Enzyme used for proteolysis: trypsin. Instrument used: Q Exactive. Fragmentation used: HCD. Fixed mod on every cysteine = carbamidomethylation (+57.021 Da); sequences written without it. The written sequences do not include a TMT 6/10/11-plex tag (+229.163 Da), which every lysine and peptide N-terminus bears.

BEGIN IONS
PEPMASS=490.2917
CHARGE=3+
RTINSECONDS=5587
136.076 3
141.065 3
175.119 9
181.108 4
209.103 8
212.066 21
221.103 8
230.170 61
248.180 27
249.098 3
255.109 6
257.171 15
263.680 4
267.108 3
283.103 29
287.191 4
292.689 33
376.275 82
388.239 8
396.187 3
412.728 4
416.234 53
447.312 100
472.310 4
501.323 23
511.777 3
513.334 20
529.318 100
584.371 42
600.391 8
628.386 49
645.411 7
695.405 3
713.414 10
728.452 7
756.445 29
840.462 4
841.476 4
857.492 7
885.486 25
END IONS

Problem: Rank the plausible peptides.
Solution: GELVQEHAK (confidence 90%)

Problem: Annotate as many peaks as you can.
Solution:
181.108	internal HA-CO
209.103	internal HA
230.170	intact tag
249.098	internal EH-H2O
267.108	internal EH
287.191	b1
292.689	y3++
376.275	y1
388.239	a2
412.728	y5-NH3++
416.234	b2
447.312	y2
501.323	a3
511.777	b7++
529.318	b3
584.371	y3
600.391	a4
628.386	b4
695.405	y4-H2O
713.414	y4
728.452	a5
756.445	b5
841.476	y5
857.492	a6
885.486	b6